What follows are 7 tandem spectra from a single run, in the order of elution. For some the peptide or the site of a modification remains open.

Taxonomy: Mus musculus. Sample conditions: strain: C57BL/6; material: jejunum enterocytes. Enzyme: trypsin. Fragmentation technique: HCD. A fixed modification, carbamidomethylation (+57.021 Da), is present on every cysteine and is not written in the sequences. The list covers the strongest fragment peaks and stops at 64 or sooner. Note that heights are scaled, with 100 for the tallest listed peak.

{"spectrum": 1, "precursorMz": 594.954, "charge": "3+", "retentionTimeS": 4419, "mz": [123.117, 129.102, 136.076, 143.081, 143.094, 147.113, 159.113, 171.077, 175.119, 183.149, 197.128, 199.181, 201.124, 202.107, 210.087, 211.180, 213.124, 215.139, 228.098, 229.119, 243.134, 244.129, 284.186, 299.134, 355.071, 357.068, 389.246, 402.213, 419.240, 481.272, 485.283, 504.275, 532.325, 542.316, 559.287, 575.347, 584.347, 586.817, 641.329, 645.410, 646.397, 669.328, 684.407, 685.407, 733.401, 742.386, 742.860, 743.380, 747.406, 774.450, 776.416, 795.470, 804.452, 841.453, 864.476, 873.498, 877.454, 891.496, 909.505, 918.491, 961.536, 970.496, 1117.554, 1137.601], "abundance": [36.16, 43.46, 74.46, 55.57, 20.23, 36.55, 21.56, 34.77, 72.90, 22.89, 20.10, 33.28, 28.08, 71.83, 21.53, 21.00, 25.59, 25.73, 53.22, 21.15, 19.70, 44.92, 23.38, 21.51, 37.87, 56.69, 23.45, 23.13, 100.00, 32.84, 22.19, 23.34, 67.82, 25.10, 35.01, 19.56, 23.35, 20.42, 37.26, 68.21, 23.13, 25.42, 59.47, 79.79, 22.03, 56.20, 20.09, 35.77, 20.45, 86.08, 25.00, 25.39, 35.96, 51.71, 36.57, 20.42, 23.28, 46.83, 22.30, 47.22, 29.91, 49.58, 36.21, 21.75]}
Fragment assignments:
y1: 175.119
y3: 389.246
y4: 504.275
y5: 641.329
y6: 742.386
y7: 841.453
y8: 970.496
y9: 1117.554
y9 2+: 559.287
y11 2+: 669.328
y12 2+: 742.860
b2: 171.077
b3: 228.098
b4: 299.134
y4-NH3 2+: 244.129
b3-H2O: 210.087
a2: 143.081
imm. Y: 136.076
Peptide matches: {"(ac)-GAGAFGYFEVTHDITR": "80%"}
Observed mass: 1781.840 Da

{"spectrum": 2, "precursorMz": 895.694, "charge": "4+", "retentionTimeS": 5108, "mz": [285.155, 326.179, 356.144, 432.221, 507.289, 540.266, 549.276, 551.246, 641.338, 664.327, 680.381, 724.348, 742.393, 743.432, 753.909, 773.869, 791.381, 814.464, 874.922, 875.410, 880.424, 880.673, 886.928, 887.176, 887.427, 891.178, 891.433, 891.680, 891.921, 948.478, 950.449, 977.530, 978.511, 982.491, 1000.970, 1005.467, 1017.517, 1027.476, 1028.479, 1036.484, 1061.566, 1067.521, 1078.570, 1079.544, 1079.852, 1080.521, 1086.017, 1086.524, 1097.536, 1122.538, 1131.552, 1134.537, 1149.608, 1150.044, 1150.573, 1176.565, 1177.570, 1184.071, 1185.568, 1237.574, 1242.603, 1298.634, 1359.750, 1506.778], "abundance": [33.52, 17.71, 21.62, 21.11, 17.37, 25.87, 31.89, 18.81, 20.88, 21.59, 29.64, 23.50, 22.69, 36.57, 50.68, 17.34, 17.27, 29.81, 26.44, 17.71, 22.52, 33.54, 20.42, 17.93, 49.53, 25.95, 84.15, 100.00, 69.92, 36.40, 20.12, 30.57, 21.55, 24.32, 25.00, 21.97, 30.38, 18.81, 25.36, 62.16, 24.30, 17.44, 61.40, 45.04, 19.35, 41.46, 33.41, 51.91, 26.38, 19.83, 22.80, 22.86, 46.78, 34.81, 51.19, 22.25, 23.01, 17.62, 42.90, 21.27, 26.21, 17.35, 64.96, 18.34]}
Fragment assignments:
y5: 551.246
y6: 664.327
y9: 948.478
y10: 1061.566
y18 2+: 950.449
y19 2+: 1000.970
y20 2+: 1036.484
y21 2+: 1086.017
y21 3+: 724.348
y22 2+: 1150.044
y23 2+: 1185.568
b10: 1097.536
b10 2+: 549.276
b12 2+: 641.338
y20-H2O 2+: 1027.476
y23-H2O 2+: 1176.565
b3-H2O: 326.179
b10-NH3: 1080.521
b10-H2O 2+: 540.266
precursor-H2O 4+: 891.178
precursor-NH3 4+: 891.433
int(IGN): 285.155
int(PEE): 356.144
precursor-NH3 4+ isotope: 891.680
y21 2+ isotope: 1086.524
Peptide matches: {"QSKPVTTPEEIAQVATISANGDKDIGNIISDAMK with a calcium ion in place of two protons (+37.947 Da) (unlocalised)": "40%"}
Observed mass: 3578.747 Da

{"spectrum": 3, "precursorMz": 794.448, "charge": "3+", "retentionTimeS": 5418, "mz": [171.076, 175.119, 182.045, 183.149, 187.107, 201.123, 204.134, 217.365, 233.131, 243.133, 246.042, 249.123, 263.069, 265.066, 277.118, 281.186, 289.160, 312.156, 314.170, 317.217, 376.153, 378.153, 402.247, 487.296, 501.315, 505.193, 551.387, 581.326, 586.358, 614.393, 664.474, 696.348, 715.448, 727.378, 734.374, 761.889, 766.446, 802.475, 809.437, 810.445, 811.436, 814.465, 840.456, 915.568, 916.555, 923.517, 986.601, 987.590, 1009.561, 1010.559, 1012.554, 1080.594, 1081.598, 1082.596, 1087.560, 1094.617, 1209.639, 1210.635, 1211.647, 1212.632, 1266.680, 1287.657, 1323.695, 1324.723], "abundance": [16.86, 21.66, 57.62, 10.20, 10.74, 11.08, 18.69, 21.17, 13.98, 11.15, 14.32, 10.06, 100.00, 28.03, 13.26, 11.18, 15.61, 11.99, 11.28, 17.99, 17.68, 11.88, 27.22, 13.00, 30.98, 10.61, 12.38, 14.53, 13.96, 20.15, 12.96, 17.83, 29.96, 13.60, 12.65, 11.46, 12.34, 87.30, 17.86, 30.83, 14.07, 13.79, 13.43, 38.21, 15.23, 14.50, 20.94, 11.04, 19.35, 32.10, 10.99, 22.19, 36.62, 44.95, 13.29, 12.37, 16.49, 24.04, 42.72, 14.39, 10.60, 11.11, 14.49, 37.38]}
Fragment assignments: no assignments
Peptide matches: no reliable match
Observed mass: 2380.322 Da

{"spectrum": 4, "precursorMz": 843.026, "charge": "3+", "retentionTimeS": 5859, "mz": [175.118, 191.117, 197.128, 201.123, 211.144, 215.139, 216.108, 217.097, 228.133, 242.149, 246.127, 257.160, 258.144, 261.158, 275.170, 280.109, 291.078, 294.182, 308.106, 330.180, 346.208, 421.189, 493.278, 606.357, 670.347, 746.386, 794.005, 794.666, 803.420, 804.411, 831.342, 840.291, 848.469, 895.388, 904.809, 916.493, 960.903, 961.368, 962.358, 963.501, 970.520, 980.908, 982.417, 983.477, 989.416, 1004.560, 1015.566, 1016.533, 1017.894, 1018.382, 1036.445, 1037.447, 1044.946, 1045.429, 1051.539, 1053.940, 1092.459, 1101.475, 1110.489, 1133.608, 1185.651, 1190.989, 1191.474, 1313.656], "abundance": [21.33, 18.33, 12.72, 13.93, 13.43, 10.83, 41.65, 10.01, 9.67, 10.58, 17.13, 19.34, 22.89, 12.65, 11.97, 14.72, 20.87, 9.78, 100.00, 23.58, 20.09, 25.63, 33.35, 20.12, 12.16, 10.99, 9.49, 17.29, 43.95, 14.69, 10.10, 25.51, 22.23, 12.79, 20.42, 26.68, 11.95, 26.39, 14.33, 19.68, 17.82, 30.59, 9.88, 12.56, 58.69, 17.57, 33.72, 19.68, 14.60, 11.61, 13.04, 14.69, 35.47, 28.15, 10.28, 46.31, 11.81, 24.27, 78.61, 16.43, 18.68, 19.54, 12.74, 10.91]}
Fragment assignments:
y2: 275.170
y3: 346.208
y4: 493.278
y5: 606.357
y7: 848.469
y8: 963.501
y10: 1133.608
y16 2+: 895.388
y17 2+: 960.903
y18 2+: 989.416
y19 2+: 1053.940
y20 2+: 1110.489
y21 3+: 794.005
b2: 308.106
b3: 421.189
y2-H2O: 257.160
y2-NH3: 258.144
y18-NH3 2+: 980.908
y19-H2O 2+: 1044.946
y19-NH3 2+: 1045.429
y20-H2O 2+: 1101.475
a2: 280.109
int(IF): 261.158
Peptide matches: {"FCLEGMEESGSEGLDELIFAQK, carrying a calcium ion in place of two protons (+37.947 Da) at an undetermined site": "90%"}
Observed mass: 2526.056 Da

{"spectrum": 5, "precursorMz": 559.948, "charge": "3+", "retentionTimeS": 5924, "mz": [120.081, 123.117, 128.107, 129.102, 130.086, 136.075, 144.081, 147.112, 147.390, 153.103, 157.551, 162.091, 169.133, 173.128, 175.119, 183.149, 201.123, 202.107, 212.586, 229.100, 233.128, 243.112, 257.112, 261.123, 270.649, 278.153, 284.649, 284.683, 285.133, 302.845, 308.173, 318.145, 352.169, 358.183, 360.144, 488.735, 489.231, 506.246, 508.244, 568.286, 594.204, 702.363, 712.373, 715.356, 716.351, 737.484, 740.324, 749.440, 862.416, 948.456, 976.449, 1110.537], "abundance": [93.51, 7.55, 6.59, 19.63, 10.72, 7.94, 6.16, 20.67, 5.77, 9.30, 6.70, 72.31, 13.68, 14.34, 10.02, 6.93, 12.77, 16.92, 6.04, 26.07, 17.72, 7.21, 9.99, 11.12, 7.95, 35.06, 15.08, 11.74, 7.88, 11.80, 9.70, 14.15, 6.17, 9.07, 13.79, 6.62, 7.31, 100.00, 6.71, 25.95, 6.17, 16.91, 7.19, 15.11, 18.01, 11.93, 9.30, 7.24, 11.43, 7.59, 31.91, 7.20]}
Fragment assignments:
y1: 147.112
y2: 278.153
y4: 506.246
y6: 702.363
y9: 1110.537
b2: 261.123
b3: 318.145
b5: 568.286
b5 2+: 284.649
b6: 715.356
b6 2+: 358.183
b7: 862.416
b8: 976.449
b8 2+: 488.735
y1-H2O: 129.102
y1-NH3: 130.086
b2-H2O: 243.112
a1: 162.091
a2: 233.128
int(PM): 229.100
int(HF): 285.133
int(GLH): 308.173
imm. F: 120.081
b8 2+ isotope: 489.231
Peptide matches: {"(ac)-FAGLHFFNPVPMMK": "85%"}
Formula: C81H116N18O17S2
Theoretical neutral mass: 1676.8207 Da
Matched intensity: 69%
Bonds covered: 9 of 13
Observed mass: 1676.822 Da
Residues the ladder does not order: F1-A2, L4-H5, P9-V10, P11-M12

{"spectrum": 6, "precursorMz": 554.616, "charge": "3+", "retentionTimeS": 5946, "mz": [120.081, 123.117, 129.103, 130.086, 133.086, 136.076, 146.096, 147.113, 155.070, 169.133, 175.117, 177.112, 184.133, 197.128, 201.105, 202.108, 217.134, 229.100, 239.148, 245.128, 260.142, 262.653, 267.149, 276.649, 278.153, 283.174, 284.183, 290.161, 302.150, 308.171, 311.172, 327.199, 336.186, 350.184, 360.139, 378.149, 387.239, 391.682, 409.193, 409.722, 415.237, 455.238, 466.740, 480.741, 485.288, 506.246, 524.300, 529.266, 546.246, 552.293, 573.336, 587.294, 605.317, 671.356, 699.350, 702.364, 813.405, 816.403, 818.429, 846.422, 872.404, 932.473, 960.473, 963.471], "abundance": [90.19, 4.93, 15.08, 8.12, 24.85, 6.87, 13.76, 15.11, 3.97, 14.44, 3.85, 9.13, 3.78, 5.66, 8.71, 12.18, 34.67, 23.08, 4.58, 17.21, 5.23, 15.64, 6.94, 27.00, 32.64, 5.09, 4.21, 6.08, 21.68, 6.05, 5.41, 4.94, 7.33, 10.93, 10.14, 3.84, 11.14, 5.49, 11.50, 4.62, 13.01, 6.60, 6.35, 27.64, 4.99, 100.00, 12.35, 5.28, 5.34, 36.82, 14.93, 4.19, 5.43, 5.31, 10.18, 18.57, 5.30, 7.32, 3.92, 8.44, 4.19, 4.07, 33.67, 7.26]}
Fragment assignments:
y1: 147.113
y2: 278.153
y3: 409.193
y4: 506.246
y5: 605.317
y6: 702.364
y7: 816.403
y8: 963.471
b2: 245.128
b3: 302.150
b4: 415.237
b5: 552.293
b5 2+: 276.649
b6 2+: 350.184
b7: 846.422
b8: 960.473
b8 2+: 480.741
b9 2+: 529.266
y1-H2O: 129.103
y1-NH3: 130.086
y2-H2O: 260.142
a1: 146.096
a2: 217.134
a4: 387.239
a5: 524.300
a7: 818.429
a8: 932.473
int(PV-CO): 169.133
int(PV): 197.128
int(PM-CO): 201.105
int(PM): 229.100
int(GLH): 308.171
int(NPV): 311.172
int(PMM): 360.139
int(GLHF): 455.238
int(HFFN): 546.246
imm. F: 120.081
Peptide matches: {"(+26)-FAGLHFFNPVPMMK": "85%"}
Theoretical neutral mass: 1660.8258 Da
Matched intensity: 78%
Bonds covered: 12 of 13
Observed mass: 1660.826 Da
Residues the ladder does not order: F1-A2

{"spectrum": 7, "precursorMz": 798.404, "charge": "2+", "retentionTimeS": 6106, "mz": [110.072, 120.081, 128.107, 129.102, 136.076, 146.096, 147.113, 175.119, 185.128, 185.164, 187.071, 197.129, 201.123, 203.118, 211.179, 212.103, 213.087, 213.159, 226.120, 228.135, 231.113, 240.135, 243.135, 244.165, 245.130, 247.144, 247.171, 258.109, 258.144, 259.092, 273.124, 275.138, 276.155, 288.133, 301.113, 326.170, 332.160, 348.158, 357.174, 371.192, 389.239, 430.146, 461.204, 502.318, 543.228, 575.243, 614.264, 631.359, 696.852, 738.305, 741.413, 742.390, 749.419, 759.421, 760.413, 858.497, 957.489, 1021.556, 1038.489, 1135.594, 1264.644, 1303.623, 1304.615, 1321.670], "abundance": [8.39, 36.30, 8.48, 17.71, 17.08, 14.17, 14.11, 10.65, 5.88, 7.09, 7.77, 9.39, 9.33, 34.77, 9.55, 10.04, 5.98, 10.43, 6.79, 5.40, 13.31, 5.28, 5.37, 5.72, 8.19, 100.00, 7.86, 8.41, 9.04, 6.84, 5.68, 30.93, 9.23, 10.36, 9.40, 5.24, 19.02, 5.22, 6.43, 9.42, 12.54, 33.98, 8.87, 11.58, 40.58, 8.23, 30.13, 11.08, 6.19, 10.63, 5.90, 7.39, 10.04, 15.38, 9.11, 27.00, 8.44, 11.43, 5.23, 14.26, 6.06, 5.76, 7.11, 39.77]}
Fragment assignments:
y1: 147.113
y2: 276.155
y3: 389.239
y4: 502.318
y5: 631.359
y6: 759.421
y7: 858.497
y8: 1021.556
y9: 1135.594
y10: 1264.644
y11: 1321.670
b2: 275.138
b3: 332.160
b4: 461.204
b5: 575.243
b6: 738.305
y1-H2O: 129.102
y2-H2O: 258.144
y6-H2O: 741.413
y6-NH3: 742.390
y11-NH3: 1304.615
b11-NH3: 1303.623
a2: 247.144
int(GE): 187.071
int(VQ): 228.135
int(EL): 243.135
int(QE): 258.109
int(GEN): 301.113
int(VQE): 357.174
int(QEL): 371.192
imm. F: 120.081
imm. Y: 136.076
Peptide matches: {"(+26)-TFGENYVQELLEK": "75%"}
Observed mass: 1594.793 Da